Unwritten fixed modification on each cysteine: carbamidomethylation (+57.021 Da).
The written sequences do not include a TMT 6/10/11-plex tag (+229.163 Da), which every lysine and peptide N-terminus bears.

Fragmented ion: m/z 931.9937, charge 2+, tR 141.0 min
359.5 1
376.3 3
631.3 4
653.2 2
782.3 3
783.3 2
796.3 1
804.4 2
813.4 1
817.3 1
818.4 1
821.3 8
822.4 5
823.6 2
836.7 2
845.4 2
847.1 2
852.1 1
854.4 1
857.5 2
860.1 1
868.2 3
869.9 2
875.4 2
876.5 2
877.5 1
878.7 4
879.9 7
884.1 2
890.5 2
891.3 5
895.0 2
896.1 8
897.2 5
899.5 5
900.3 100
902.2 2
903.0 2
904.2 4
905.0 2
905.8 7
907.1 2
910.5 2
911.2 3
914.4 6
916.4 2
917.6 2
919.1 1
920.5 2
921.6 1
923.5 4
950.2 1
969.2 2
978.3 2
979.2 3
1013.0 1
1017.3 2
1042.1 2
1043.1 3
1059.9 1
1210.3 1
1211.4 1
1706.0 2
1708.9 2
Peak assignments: 376.3 y1 +K; 821.3 y5; 653.2 b3 +EFF; 782.3 b4 +E; 822.4 y5 iso1
Candidates: {"EFFEIM(ox)PNYAK": 0.90}
Modifications: oxidation on M6
Formula: C82[13C]8H133N15[15N]2O23S
Backbone bonds with an ion: 4 of 10
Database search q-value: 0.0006
Species: Homo sapiens
Measured neutral mass: 1861.973 Da

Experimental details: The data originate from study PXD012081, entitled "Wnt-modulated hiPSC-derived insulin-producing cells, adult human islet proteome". Species of origin: Homo sapiens. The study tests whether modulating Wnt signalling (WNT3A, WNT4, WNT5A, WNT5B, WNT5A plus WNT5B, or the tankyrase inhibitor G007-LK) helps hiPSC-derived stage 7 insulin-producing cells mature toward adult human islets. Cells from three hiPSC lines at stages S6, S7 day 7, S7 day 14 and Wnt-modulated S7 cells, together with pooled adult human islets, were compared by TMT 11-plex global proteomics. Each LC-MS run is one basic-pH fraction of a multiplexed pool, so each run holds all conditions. The sample: run type: fraction series; material: hiPSC-derived pancreatic endocrine cells and adult pancreatic islets (mixed in TMT pool); extract: basic pH reversed-phase peptide fraction. Cleaved with trypsin. The mass spectrometer used was Orbitrap Fusion, with CID as the fragmentation method. MS2 resolution: low (0.5 m/z tolerance).